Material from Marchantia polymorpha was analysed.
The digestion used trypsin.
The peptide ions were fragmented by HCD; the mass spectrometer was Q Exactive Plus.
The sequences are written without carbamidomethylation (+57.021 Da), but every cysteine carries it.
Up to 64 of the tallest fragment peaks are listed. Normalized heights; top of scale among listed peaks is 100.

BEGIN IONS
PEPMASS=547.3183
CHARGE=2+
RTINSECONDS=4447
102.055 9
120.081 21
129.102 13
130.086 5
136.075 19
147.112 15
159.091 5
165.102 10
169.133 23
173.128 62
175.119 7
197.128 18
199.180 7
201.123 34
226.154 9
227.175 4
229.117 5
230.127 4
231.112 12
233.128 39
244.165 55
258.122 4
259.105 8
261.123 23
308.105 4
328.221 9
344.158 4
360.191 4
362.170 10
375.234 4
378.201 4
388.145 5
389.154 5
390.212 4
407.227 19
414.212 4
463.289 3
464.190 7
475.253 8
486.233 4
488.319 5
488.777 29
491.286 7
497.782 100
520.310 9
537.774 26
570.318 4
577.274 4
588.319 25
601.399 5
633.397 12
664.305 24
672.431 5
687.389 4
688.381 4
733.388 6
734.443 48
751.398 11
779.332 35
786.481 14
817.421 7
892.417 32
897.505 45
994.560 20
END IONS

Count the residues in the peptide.
A total of 9 residues.

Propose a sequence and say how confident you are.
VPYTLLYPK
Est. probability: 99%

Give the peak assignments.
[(147.112, "y(1)"), (244.165, "y(2)"), (407.227, "y(3)"), (520.310, "y(4)"), (633.397, "y(5)"), (734.443, "y(6)"), (897.505, "y(7)"), (994.560, "y(8)"), (497.782, "y(8) 2+"), (197.128, "b(2)"), (360.191, "b(3)"), (129.102, "y(1)-H2O"), (130.086, "y(1)-NH3"), (226.154, "y(2)-H2O"), (488.777, "y(8)-H2O 2+"), (169.133, "a(2)"), (199.180, "internal-LL-CO"), (227.175, "internal-LL"), (233.128, "internal-PY-CO"), (261.123, "internal-PY"), (328.221, "internal-TLL"), (344.158, "internal-PYT-H2O"), (362.170, "internal-PYT"), (378.201, "internal-YTL"), (475.253, "internal-PYTL"), (491.286, "internal-YTLL"), (751.398, "internal-PYTLLY"), (136.075, "immonium Y")]

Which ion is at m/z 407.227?
m/z 407.227 corresponds to y(3), i.e. the last 3 residues (YPK), charge 1+.

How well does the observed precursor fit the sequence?
The error is +0.1 ppm relative to the theoretical m/z of 547.3182.

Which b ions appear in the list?
b2 and b3.